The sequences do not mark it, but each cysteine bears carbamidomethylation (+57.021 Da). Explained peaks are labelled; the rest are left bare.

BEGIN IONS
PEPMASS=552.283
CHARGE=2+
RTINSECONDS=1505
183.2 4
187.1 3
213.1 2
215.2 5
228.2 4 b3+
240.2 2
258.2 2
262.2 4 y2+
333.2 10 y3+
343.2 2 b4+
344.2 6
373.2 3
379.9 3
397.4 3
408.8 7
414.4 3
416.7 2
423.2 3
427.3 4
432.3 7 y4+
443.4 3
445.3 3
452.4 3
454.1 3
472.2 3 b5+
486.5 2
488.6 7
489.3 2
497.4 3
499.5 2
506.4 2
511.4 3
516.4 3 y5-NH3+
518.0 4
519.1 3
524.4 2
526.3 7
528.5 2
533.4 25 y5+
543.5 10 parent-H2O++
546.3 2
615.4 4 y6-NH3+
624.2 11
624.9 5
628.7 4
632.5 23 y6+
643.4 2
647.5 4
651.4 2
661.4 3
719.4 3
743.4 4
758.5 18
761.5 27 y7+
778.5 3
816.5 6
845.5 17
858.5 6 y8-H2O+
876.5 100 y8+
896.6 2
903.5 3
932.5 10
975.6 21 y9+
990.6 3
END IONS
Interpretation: GAVDEVTVADK
Assignment confidence: almost certain
Molecular formula: C46H78N12O19 | Calculated monoisotopic mass: 1102.5506 Da | Share of listed intensity explained: 54% | Bonds covered: 8 of 10 | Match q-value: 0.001

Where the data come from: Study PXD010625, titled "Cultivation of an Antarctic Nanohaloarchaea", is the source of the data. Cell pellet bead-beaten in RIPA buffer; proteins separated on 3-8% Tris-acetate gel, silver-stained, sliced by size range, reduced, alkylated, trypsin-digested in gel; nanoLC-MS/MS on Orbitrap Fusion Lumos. The sample: run type: fraction series; organism: Candidatus Nanohaloarchaeum antarcticus with Halorubrum lacusprofundi (enrichment co-culture); material: cells (whole cell protein extract); extract: SDS-PAGE gel slice, in-gel trypsin digest; fraction: gel slice 175-315 kDa. Proteins were digested with trypsin. The instrument was Orbitrap Fusion Lumos. The fragment scans are low resolution (about ±0.5 m/z).